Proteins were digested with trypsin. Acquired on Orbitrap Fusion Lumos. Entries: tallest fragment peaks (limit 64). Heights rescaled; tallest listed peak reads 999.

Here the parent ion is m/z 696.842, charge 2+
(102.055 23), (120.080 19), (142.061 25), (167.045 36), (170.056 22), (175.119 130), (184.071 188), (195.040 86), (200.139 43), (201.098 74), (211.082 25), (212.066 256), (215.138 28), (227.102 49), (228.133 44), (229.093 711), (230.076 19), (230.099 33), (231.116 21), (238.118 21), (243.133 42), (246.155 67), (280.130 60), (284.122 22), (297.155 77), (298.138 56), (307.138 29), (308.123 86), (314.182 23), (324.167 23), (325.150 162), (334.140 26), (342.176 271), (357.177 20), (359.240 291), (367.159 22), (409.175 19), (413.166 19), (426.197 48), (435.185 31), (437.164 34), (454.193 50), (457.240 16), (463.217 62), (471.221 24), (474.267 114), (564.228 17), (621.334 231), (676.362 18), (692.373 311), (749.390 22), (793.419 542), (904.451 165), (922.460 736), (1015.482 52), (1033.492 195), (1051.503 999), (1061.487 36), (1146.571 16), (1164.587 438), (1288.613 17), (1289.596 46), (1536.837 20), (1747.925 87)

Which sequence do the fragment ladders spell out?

The uncharged mass of the precursor at m/z 696.842 (2+) is 1391.669 Da.

y-ion series, C-terminus onward, starting at 19.018 (water plus a proton):
y1 175.119: +156.101 = R
y2 246.155: +71.036 = A
y3 359.240: +113.085 = L/I
y4 474.267: +115.027 = D
y5 621.334: +147.067 = F
y6 692.373: +71.039 = A
y7 793.419: +101.046 = T
y8 922.460: +129.041 = E
y9 1051.503: +129.043 = E
y10 1164.587: +113.084 = L/I
Delta mass, final y ion to intact peptide (MH+): 228.09 = a gap that may be M + P, or N + N (this step gives no order)

b ladder (N-terminus first), start = proton (1.007):
b2 229.093: +228.086 = a gap that may be M + P, or N + N (this step gives no order)
b3 342.176: +113.083 = L/I
b4 471.221: +129.045 = E

From these steps alone: [gap 228.086]LEETAFDLAR. L = Leu or Ile.

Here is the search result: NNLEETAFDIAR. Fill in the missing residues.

The gap of 228.086 is NN, calculated 228.086.
Total: 1391.668 Da calculated, 1391.669 Da from the precursor.

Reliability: high, 99%
Assignments: 175.12 y1, 246.16 y2, 359.24 y3, 474.27 y4, 621.33 y5, 692.37 y6, 793.42 y7, 922.46 y8, 1051.50 y9, 1164.59 y10, 229.09 b2, 342.18 b3, 471.22 b4, 457.24 y4-NH3, 904.45 y8-H2O, 1033.49 y9-H2O, 1146.57 y10-H2O, 211.08 b2-H2O, 212.07 b2-NH3, 324.17 b3-H2O, 325.15 b3-NH3, 454.19 b4-NH3, 201.10 a2, 314.18 a3, 200.14 internal NL-CO, 215.14 internal LE-CO, 228.13 internal NL, 243.13 internal LE, 334.14 internal AFD, 357.18 internal NLE, 435.19 internal TAFD, 102.06 Imm-E, 120.08 Imm-F